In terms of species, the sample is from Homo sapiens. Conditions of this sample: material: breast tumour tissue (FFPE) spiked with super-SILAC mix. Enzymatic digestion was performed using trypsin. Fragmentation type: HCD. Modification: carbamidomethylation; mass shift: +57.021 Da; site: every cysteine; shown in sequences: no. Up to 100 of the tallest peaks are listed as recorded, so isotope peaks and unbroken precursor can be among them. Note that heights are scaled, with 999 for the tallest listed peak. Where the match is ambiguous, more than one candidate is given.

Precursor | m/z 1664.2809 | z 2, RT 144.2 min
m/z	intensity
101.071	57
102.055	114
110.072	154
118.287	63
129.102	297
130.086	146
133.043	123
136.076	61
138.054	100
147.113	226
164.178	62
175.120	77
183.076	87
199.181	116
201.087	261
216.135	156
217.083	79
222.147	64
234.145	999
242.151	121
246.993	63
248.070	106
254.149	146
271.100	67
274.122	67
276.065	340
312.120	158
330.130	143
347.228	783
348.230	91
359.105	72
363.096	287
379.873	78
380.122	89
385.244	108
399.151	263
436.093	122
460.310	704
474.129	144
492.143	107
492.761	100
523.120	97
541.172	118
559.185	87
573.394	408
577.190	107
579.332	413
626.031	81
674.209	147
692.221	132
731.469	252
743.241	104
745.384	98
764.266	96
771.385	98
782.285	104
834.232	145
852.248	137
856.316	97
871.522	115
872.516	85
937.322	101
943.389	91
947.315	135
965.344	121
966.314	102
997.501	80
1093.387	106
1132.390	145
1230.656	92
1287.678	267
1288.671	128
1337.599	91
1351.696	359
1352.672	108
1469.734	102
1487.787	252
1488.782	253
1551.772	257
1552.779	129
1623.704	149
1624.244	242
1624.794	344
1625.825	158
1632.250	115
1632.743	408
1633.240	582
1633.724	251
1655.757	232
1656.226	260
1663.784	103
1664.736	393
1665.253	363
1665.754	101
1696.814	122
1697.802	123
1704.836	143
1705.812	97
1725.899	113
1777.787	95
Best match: EAESCDCLQGFQLTHSLGGGTGSGM[Oxidation]GTLLLSK
Assignment confidence: 45%
Also possible: EAESCDCLQGFQLTHSLGGGTGSGM[Oxidation]GTLLISK [45%]
The sequence fits with Ile and with Leu.
Fragment assignments under the best match: {"101.071": "immonium Q", "102.055": "a(1)", "110.072": "immonium H", "129.102": "y(1)-H2O", "130.086": "y(1)-NH3", "133.043": "immonium C(cam)", "147.113": "y(1)", "183.076": "b(2)-H2O", "201.087": "b(2)", "216.135": "y(2)-H2O", "217.083": "int ES", "234.145": "y(2)", "242.151": "int LQ", "248.070": "int SC", "274.122": "int CL", "276.065": "int CD", "312.120": "b(3)-H2O", "330.130": "b(3)", "347.228": "y(3)", "348.230": "y(3) M+1", "363.096": "int SCD", "385.244": "int GTLL", "399.151": "b(4)-H2O", "436.093": "int CDC", "460.310": "y(4)", "559.185": "b(5)-H2O", "573.394": "y(5)", "577.190": "b(5)", "674.209": "b(6)-H2O", "692.221": "b(6)", "731.469": "y(7)", "834.232": "b(7)-H2O", "852.248": "b(7)", "871.522": "y(9)-CH4SO", "947.315": "b(8)-H2O", "965.344": "b(8)", "1093.387": "b(9)", "1132.390": "b(10)-H2O", "1351.696": "y(15)", "1655.757": "precursor-NH3 2+"}